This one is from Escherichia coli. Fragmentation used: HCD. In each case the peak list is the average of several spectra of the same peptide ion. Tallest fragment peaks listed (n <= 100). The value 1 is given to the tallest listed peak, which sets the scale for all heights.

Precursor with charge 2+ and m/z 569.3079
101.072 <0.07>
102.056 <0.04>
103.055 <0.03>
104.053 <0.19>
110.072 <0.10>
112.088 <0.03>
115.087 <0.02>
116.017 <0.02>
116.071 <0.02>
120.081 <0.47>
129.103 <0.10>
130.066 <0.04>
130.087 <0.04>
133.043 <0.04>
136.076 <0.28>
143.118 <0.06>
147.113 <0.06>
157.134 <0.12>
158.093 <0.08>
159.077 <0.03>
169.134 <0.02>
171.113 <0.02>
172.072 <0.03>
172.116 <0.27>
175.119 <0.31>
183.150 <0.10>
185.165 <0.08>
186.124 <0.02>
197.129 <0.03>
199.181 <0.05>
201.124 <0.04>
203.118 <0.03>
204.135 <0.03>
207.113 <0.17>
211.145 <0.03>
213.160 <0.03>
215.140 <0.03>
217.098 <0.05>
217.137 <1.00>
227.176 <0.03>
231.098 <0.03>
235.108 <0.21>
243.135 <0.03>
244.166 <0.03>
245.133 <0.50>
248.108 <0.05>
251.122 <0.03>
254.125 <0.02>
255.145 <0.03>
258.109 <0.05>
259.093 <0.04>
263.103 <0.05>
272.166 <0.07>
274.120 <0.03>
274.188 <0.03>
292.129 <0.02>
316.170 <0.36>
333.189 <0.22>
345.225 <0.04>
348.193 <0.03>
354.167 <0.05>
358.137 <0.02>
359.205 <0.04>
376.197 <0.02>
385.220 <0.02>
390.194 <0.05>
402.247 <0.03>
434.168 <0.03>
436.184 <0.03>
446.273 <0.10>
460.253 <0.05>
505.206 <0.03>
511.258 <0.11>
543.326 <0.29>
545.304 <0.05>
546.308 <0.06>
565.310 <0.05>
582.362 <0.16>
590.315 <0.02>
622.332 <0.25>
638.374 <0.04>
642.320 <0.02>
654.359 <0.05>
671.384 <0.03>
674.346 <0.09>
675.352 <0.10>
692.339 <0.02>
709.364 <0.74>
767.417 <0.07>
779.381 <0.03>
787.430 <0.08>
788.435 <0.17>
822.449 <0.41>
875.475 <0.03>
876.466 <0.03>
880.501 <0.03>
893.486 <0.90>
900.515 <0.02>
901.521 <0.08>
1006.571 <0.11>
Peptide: MLALSGYQVR
Probability: 0.99
Modified residues: none
Matched intensity: 53%
Bonds covered: 9 of 9
Residues whose order the peaks leave open: none
Peak labels: 101.072 imm Q; 104.053 imm M; 112.088 imm R-NH3; 136.076 imm Y; 158.093 y1-NH3; 175.119 y1; 201.124 internal LS; 217.137 a2; 245.133 b2; 272.166 internal ALS; 274.188 y2; 292.129 internal YQ; 316.170 b3; 385.220 y3-NH3; 402.247 y3; 436.184 internal SGYQ; 565.310 y4; 622.332 y5; 692.339 y6-NH3; 709.364 y6; 822.449 y7; 875.475 y8-H2O; 876.466 y8-NH3; 893.486 y8; 1006.571 y9